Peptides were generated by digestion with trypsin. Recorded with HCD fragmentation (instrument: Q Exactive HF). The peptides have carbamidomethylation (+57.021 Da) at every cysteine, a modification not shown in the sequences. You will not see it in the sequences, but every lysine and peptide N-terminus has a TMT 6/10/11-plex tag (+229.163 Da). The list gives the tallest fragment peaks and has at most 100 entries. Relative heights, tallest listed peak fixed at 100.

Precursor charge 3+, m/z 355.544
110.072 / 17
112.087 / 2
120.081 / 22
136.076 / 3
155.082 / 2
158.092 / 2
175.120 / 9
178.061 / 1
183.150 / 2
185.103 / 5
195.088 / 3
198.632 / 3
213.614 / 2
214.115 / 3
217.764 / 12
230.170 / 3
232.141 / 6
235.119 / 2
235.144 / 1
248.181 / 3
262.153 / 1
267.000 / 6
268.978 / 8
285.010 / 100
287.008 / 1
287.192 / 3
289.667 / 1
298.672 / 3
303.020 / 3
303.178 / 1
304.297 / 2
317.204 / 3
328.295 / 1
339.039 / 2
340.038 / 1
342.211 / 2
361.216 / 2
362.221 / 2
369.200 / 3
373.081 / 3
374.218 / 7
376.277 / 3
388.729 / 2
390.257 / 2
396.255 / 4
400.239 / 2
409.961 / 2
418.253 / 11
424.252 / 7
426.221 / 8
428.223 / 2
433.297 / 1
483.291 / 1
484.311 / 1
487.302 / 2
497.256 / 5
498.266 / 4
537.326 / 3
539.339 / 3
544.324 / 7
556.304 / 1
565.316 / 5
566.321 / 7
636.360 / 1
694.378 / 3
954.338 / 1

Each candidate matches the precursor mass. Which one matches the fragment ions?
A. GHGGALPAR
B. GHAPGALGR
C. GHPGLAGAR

Choice C (GHPGLAGAR). b and y ions with a match: 3 for A, 4 for B and 8 for C.

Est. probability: 99%
Fragment annotation:
ion	m/z
Imm-H	110.072
Imm-R-NH3	112.087
y1-NH3	158.092
y1	175.120
cleaved tag	230.170
b1	287.192
b4^2	289.667
y3	303.178
y4	374.218
a2	396.255
b2	424.252
y5	487.302
y6	544.324
Looks chimeric with: STFAGHGR (3+), giving y2 232.141, y3 369.200, b2 418.253, y4 426.221, y5 497.256, b3 565.316, b4 636.360